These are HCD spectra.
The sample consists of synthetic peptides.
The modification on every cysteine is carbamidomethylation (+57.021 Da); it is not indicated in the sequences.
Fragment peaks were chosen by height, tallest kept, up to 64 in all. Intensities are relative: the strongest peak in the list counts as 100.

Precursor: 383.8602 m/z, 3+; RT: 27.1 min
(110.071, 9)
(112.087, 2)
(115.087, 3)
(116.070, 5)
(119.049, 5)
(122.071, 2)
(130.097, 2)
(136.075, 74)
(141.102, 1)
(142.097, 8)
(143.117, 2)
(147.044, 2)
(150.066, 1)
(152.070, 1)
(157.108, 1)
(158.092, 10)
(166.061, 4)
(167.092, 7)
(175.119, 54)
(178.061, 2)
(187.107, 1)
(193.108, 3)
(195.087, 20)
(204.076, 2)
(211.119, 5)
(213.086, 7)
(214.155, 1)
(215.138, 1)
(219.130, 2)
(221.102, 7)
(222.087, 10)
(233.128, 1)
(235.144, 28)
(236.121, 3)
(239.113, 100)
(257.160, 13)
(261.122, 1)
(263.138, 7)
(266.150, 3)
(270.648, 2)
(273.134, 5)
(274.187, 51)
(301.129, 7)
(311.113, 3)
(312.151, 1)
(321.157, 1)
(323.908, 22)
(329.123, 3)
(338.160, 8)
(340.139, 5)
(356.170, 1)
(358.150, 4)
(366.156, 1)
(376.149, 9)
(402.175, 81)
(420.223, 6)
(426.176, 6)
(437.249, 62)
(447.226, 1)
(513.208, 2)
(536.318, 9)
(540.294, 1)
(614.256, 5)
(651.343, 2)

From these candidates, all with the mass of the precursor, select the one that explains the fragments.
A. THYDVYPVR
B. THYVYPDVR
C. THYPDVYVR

C; THYPDVYVR. b and y ions that find a matching peak: 4 for A, 4 for B and 9 for C.

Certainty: 0.99
Labelled peaks: 110.07 (imm H) | 112.09 (imm R-NH3) | 136.08 (imm Y) | 157.11 (y1-H2O) | 158.09 (y1-NH3) | 175.12 (y1) | 211.12 (a2) | 213.09 (internal-PD) | 219.13 (y3(2+)) | 221.10 (b2-H2O) | 233.13 (internal-YP-CO) | 235.14 (internal-VY-CO) | 239.11 (b2) | 257.16 (y2-NH3) | 261.12 (internal-YP) | 263.14 (internal-VY) | 273.13 (internal-HY-CO) | 274.19 (y2) | 301.13 (internal-HY) | 376.15 (internal-YPD) | 402.18 (b3) | 420.22 (y3-NH3) | 437.25 (y3) | 447.23 (y7-H2O(2+)) | 513.21 (internal-HYPD) | 536.32 (y4) | 614.26 (b5) | 651.34 (y5)